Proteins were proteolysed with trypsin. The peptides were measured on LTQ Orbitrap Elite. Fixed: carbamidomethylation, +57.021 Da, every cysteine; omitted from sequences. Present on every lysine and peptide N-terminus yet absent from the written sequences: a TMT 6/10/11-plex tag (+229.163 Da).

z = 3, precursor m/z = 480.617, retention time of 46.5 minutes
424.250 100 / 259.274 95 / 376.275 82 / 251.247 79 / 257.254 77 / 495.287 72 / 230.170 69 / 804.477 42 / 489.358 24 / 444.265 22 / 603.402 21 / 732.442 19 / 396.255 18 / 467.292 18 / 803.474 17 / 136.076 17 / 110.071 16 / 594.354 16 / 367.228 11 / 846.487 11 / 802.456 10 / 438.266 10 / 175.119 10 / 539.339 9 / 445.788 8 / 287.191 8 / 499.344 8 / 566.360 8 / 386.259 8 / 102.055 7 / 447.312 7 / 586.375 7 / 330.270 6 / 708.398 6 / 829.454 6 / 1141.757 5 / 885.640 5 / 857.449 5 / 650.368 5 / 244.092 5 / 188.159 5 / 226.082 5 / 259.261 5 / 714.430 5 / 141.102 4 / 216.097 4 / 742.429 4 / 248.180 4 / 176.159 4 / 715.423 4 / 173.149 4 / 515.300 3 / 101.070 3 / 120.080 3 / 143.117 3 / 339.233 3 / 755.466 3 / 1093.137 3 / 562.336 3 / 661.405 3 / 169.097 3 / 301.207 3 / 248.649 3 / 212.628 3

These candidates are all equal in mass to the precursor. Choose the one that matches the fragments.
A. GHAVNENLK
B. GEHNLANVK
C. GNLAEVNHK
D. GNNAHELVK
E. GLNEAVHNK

GHAVNENLK, choice A. The counts of b and y ions that match are 11 for A, 2 for B, 2 for C, 2 for D and 2 for E.

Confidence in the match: 99%
Labelled peaks: [(102.06, "Imm-E"), (110.07, "Imm-H"), (212.63, "b2^2"), (216.10, "internal NE-28"), (226.08, "internal NE-18"), (230.17, "whole tag"), (244.09, "internal NE"), (287.19, "b1"), (376.28, "y1"), (396.26, "a2"), (424.25, "b2"), (467.29, "a3"), (489.36, "y2"), (495.29, "b3"), (566.36, "a4"), (586.38, "y3-17"), (594.35, "b4"), (603.40, "y3"), (708.40, "b5"), (714.43, "y4-18"), (715.42, "y4-17"), (732.44, "y4"), (829.45, "y5-17"), (846.49, "y5")]